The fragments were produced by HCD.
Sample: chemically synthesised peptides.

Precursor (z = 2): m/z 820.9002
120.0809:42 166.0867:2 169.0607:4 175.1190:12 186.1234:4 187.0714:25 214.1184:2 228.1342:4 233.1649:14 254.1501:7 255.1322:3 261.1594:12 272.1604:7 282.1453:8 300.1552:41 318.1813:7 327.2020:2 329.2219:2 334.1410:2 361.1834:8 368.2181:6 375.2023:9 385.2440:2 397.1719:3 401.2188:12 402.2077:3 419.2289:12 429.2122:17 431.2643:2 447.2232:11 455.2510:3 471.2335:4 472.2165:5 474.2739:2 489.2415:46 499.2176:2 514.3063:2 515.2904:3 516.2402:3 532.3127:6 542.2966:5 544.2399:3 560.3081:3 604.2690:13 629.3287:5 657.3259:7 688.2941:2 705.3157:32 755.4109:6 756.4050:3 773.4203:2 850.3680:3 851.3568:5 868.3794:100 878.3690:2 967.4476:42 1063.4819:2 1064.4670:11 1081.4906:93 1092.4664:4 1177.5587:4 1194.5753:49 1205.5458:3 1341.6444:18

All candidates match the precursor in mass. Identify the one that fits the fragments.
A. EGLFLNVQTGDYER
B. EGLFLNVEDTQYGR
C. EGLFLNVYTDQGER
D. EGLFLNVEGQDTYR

It is C, EGLFLNVYTDQGER. Looking at matched b and y ions, we get 11 for A, 11 for B, 15 for C and 11 for D.

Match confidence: 99%
Annotation: {"imm. F": 120.0809, "b2-H2O": 169.0607, "y1": 175.1190, "internal NV-CO": 186.1234, "b2": 187.0714, "internal NV": 214.1184, "internal LN": 228.1342, "internal LF-CO": 233.1649, "internal LF": 261.1594, "a3": 272.1604, "b3-H2O": 282.1453, "b3": 300.1552, "internal GLF": 318.1813, "internal LNV": 327.2020, "y3": 361.1834, "internal FLN": 375.2023, "a4": 419.2289, "b4-H2O": 429.2122, "internal GLFL": 431.2643, "b4": 447.2232, "y4-H2O": 471.2335, "y4-NH3": 472.2165, "internal FLNV": 474.2739, "y4": 489.2415, "a5": 532.3127, "b5-H2O": 542.2966, "b5": 560.3081, "y5": 604.2690, "b6-NH3": 657.3259, "y6-NH3": 688.2941, "y6": 705.3157, "b7-H2O": 755.4109, "b7": 773.4203, "y7-H2O": 850.3680, "y7-NH3": 851.3568, "y7": 868.3794, "y8": 967.4476, "y9-H2O": 1063.4819, "y9-NH3": 1064.4670, "y9": 1081.4906, "y10-NH3": 1177.5587, "y10": 1194.5753, "y11": 1341.6444}